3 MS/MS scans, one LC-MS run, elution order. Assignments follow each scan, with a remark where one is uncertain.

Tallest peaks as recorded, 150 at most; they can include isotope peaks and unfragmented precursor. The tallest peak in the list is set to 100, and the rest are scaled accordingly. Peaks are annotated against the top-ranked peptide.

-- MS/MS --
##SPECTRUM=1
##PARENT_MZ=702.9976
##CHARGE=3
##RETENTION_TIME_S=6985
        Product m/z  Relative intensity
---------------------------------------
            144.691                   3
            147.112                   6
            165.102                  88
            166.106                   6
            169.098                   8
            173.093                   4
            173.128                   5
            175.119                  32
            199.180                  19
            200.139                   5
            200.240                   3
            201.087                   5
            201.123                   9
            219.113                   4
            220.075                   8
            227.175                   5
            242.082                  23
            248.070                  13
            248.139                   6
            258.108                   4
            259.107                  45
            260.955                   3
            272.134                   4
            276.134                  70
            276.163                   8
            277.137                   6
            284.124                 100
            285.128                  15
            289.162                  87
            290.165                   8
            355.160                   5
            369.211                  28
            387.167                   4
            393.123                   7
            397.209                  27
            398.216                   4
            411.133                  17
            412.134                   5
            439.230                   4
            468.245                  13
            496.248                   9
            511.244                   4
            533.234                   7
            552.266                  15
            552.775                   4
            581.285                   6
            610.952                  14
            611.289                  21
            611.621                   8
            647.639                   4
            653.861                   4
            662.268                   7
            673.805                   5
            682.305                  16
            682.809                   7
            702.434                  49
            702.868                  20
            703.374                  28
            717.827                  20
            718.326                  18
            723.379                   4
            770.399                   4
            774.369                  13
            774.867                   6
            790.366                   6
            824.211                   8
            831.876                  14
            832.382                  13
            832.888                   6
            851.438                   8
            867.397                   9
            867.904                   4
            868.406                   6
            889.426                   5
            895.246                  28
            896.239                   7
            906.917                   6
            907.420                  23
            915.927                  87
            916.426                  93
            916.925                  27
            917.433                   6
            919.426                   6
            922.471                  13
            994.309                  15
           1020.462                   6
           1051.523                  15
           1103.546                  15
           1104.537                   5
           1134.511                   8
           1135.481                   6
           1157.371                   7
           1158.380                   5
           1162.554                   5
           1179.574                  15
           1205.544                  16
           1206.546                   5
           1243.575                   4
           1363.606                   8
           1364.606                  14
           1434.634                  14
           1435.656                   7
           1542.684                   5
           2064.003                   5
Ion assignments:
175.12 → y1
289.16 → y2
533.23 → y4
662.27 → y5
790.37 → y6
919.43 → y7
1020.46 → y8
1134.51 → y9
1205.54 → y10
1363.61 → y12
682.31 → y12^2+
1434.63 → y13
717.83 → y13^2+
774.37 → y14^2+
831.88 → y15^2+
867.40 → y16^2+
915.93 → y17^2+
610.95 → y17^3+
276.13 → b2
272.13 → y2-NH3
387.17 → y3-NH3
673.81 → y12-NH3^2+
906.92 → y17-H2O^2+
907.42 → y17-NH3^2+
259.11 → b2-NH3
248.14 → a2
169.10 → PA internal
173.09 → TA internal
284.12 → PAD internal
397.21 → PADI internal
468.25 → PADIA internal
277.14 → b2 isotope
285.13 → PAD internal isotope
290.17 → y2 isotope
398.22 → PADI internal isotope
611.29 → y17^3+ isotope
611.62 → y17^3+ 2nd isotope
682.81 → y12^2+ isotope
718.33 → y13^2+ isotope
774.87 → y14^2+ isotope
832.38 → y15^2+ isotope
832.89 → y15^2+ 2nd isotope
867.90 → y16^2+ isotope
868.41 → y16^2+ 2nd isotope
916.43 → y17^2+ isotope
916.93 → y17^2+ 2nd isotope
917.43 → y17^2+ 3rd isotope
1206.55 → y10 isotope
1364.61 → y12 isotope
Leading candidate: FQPADIAGTANTEKEEDNR isolated at M+1
Estimated confidence: 0.99
Elemental formula: C87H136N26O35; Bonds covered: 15 of 18

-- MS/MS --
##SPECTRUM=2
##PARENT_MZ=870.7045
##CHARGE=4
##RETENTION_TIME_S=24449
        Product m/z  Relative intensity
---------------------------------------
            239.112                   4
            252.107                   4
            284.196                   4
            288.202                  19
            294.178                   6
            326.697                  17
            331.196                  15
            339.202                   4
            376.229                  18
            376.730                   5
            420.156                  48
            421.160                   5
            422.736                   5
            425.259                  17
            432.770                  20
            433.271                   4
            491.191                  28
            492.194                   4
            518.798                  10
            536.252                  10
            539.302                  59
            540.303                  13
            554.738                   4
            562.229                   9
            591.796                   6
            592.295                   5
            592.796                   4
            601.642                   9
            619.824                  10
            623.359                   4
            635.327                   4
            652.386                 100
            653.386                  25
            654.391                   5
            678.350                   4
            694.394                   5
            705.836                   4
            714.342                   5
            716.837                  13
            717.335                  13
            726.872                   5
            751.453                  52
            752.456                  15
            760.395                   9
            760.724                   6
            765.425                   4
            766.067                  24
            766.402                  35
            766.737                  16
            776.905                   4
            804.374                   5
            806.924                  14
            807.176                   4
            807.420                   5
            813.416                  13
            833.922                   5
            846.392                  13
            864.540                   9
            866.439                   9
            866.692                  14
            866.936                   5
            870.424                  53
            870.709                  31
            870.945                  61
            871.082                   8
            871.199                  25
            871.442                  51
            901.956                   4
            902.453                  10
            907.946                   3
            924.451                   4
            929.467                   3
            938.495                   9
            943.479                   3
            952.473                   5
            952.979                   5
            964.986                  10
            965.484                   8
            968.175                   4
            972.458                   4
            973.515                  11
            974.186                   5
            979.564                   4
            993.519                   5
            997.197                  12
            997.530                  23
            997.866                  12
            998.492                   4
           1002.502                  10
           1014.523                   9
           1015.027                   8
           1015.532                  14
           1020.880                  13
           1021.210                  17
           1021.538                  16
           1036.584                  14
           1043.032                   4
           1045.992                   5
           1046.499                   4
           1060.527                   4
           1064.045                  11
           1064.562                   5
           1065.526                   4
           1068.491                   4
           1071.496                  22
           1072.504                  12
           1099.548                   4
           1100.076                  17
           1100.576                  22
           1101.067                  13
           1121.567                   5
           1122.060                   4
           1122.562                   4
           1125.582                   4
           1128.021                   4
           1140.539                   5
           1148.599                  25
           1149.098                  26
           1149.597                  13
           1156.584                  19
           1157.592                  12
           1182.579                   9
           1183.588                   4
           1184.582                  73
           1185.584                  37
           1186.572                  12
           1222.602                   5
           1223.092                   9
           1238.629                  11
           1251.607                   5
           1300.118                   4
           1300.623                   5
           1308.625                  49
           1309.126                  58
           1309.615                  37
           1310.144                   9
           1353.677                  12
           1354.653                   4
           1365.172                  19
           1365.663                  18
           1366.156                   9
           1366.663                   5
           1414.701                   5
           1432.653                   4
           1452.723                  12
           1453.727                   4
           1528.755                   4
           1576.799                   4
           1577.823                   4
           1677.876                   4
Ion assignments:
288.20 → y2
425.26 → y3
539.30 → y4
652.39 → y5
326.70 → y5^2+
751.45 → y6
376.23 → y6^2+
864.54 → y7
432.77 → y7^2+
979.56 → y8
1036.58 → y9
518.80 → y9^2+
1238.63 → y11
619.82 → y11^2+
1353.68 → y12
1452.72 → y13
726.87 → y13^2+
901.96 → y16^2+
601.64 → y16^3+
952.47 → y17^2+
635.33 → y17^3+
1100.08 → y20^2+
1148.60 → y21^2+
766.07 → y21^3+
973.52 → y26^3+
997.20 → y27^3+
1020.88 → y28^3+
420.16 → b3
491.19 → b4
562.23 → b5
846.39 → b7
1071.50 → b9
536.25 → b9^2+
1184.58 → b10
1576.80 → b14
1677.88 → b15
964.99 → b17^2+
1014.52 → b18^2+
1064.05 → b19^2+
1121.57 → b20^2+
1222.60 → b22^2+
1308.63 → b24^2+
1365.17 → b25^2+
1414.70 → b26^2+
943.48 → b26^3+
1043.03 → y19-NH3^2+
1156.58 → b21-NH3^2+
1300.12 → b24-NH3^2+
866.44 → precursor-NH3^4+
239.11 → TH internal
252.11 → HN internal
294.18 → PPV internal
339.20 → PQL internal
376.73 → y6^2+ isotope
421.16 → b3 isotope
433.27 → y7^2+ isotope
492.19 → b4 isotope
540.30 → y4 isotope
653.39 → y5 isotope
654.39 → y5 2nd isotope
752.46 → y6 isotope
766.40 → y21^3+ isotope
766.74 → y21^3+ 2nd isotope
866.69 → precursor-NH3^4+ isotope
866.94 → precursor-NH3^4+ 2nd isotope
902.45 → y16^2+ isotope
952.98 → y17^2+ isotope
965.48 → b17^2+ isotope
997.53 → y27^3+ isotope
997.87 → y27^3+ 2nd isotope
1015.03 → b18^2+ isotope
1015.53 → b18^2+ 2nd isotope
1021.21 → y28^3+ isotope
1021.54 → y28^3+ 2nd isotope
1072.50 → b9 isotope
1100.58 → y20^2+ isotope
1122.06 → b20^2+ isotope
1122.56 → b20^2+ 2nd isotope
1149.10 → y21^2+ isotope
1149.60 → y21^2+ 2nd isotope
1185.58 → b10 isotope
1300.62 → b24-NH3^2+ isotope
1309.13 → b24^2+ isotope
1365.66 → b25^2+ isotope
1366.16 → b25^2+ 2nd isotope
1366.66 → b25^2+ 3rd isotope
1453.73 → y13 isotope
Leading candidate: C(+39.99)IYAAQRPQLPPVVTHNVVDSDGDLVLNHIR
Estimated confidence: 0.70

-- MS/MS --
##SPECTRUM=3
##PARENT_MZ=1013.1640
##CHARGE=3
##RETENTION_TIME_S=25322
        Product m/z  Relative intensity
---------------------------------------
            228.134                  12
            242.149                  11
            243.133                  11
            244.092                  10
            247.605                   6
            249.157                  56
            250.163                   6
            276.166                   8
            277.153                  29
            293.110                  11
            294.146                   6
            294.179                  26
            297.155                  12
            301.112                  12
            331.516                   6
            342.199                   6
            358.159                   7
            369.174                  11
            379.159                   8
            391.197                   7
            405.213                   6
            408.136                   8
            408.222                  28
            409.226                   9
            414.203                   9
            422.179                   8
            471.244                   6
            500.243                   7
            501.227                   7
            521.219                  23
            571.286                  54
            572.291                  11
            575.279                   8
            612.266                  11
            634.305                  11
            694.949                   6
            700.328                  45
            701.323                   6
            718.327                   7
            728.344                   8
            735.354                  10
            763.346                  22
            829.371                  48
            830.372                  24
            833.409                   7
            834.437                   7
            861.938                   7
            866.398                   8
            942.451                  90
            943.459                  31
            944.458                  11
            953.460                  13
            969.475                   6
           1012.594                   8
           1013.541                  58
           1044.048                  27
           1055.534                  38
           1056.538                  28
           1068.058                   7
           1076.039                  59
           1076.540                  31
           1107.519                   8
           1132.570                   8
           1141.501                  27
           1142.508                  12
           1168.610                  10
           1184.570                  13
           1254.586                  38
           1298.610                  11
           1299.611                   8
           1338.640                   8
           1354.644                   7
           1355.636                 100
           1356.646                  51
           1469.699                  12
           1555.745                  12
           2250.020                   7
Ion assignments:
294.18 → y2
408.22 → y3
571.29 → y4
700.33 → y5
829.37 → y6
942.45 → y7
1055.53 → y8
1184.57 → y9
1298.61 → y10
1355.64 → y11
1555.75 → y13
277.15 → b2
521.22 → b4
634.31 → b5
763.35 → b6
1141.50 → b9
1254.59 → b10
391.20 → y3-NH3
833.41 → y14-H2O^2+
249.16 → a2
735.35 → a6
228.13 → VQ internal
242.15 → QI internal
243.13 → LE internal
244.09 → NE internal
293.11 → YE internal
301.11 → GNE internal
358.16 → EDL internal
379.16 → SYQ internal
405.21 → YQI internal
408.14 → YED internal
250.16 → a2 isotope
409.23 → y3 isotope
572.29 → y4 isotope
830.37 → y6 isotope
943.46 → y7 isotope
944.46 → y7 2nd isotope
1056.54 → y8 isotope
1142.51 → b9 isotope
1299.61 → y10 isotope
1356.65 → y11 isotope
Leading candidate: LYEDLESYQIVQSIGNEILEEYNFK isolated at M+1
Estimated confidence: 0.99
Elemental formula: C138H206N30O47; Bonds covered: 17 of 24

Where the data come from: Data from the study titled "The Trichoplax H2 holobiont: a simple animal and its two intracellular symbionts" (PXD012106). Species of origin: Trichoplax sp. H2. The digestion used trypsin. MS2 spectra: HCD, acquired on Q Exactive.